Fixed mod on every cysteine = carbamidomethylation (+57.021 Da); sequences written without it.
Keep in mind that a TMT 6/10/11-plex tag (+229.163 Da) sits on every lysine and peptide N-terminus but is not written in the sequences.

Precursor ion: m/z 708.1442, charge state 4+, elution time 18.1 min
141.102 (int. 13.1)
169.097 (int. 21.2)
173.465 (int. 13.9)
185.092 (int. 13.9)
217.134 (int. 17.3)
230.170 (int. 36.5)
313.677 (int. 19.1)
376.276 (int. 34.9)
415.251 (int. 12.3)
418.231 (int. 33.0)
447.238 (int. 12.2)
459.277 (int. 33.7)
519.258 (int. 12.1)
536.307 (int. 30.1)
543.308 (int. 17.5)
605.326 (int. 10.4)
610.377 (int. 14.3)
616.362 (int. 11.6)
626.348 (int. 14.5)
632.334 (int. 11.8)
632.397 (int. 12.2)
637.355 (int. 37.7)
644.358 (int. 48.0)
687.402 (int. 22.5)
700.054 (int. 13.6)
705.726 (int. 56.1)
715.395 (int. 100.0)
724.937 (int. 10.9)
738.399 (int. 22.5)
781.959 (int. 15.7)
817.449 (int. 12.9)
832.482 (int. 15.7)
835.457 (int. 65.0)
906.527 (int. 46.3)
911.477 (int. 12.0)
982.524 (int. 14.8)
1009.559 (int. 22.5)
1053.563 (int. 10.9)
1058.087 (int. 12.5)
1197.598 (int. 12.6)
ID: GQQTAPPEQTNNAKPAQSFK (99%)
Molecular formula: C115[13C]12H204N31[15N]3O38
Error: +3.1 ppm
Backbone bonds with an ion: 12 of 19
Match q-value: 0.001
Precursor neutral mass: 2828.548 Da
Marked peaks: 715.395 b5; 705.726 y15^3; 644.358 b4; 906.527 y6; 230.170 tag ion; 376.276 y1; 1009.559 y14^2; 687.402 a5; 169.097 internal-AP; 543.308 b3; 832.482 y11^2; 781.959 y10^2; 626.348 b4-18; 610.377 y3; 141.102 internal-AP-28; 1058.087 y15^2; 415.251 b2; 632.397 y7^2; 616.362 a4; 724.937 y9^2

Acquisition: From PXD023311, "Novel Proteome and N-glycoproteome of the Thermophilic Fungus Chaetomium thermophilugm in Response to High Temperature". Origin (species): Thermochaetoides thermophila. Protease: trypsin. How were the spectra acquired? On Q Exactive Plus, using HCD.